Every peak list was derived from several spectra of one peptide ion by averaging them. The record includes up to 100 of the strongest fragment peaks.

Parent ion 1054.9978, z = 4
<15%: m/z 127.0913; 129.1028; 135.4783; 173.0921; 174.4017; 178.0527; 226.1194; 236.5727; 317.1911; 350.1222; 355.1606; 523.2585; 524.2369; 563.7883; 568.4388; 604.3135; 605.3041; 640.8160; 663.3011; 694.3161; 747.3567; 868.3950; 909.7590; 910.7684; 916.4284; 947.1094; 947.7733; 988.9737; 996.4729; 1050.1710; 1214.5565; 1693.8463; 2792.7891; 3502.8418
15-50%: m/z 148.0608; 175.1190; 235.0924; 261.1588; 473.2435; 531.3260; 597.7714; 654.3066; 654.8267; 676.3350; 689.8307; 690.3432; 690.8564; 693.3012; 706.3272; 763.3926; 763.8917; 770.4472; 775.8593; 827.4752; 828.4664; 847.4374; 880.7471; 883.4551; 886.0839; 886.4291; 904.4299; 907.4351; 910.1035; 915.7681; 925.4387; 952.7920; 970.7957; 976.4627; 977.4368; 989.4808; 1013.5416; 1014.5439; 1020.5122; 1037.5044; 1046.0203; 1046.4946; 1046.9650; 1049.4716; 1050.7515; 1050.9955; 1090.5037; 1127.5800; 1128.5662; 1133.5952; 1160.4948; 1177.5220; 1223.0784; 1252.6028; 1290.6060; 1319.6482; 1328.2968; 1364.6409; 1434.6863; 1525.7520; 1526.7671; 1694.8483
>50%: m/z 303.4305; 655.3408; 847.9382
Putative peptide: EAYFQRHDFIAN(+0.98)GGELKPQENPNAQAIQDDLKDIDSE, strong or EAYFQRHDFIANGGELKPQENPN(+0.98)AQAIQDDLKDIDSE, very weak or EAYFQRHDFIANGGELKPQEN(+0.98)PNAQAIQDDLKDIDSE, very weak
These differ only in where the modification sits.
Calculated mass: 4215.9621 Da
Share of listed intensity explained: 33%
Bond coverage: 18 of 36
Source protein: Intermembrane phospholipid transport system lipoprotein MlaA (mlaA, P76506)
Organism: Escherichia coli
Annotation, taking the likeliest candidate: 148.0608 [y1], 173.0921 [a2], 235.0924 [y2], 350.1222 [y3], 355.1606 [internal PQE], 524.2369 [b8++], 597.7714 [b9++], 654.3066 [b10++], 689.8307 [b11++], 690.3432 [b11++ 13C], 690.8564 [b11++ 13C2], 706.3272 [y6], 747.3567 [b12++], 775.8593 [b13++], 886.4291 [y16++], 910.1035 [b24+++], 916.4284 [y8-H2O], 925.4387 [b16++], 947.1094 [y26+++], 952.7920 [b25+++], 970.7957 [y27+++], 976.4627 [b26+++], 989.4808 [b17++], 1049.4716 [y9], 1050.7515 [precursor-NH3++++], 1050.9955 [precursor-NH3++++ 13C], 1160.4948 [y10-NH3], 1177.5220 [y10], 1214.5565 [b21-H2O++], 1290.6060 [y11], 1328.2968 [b35+++], 1364.6409 [b24++]

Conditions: Sample: Escherichia coli. The peptide ions were fragmented by HCD.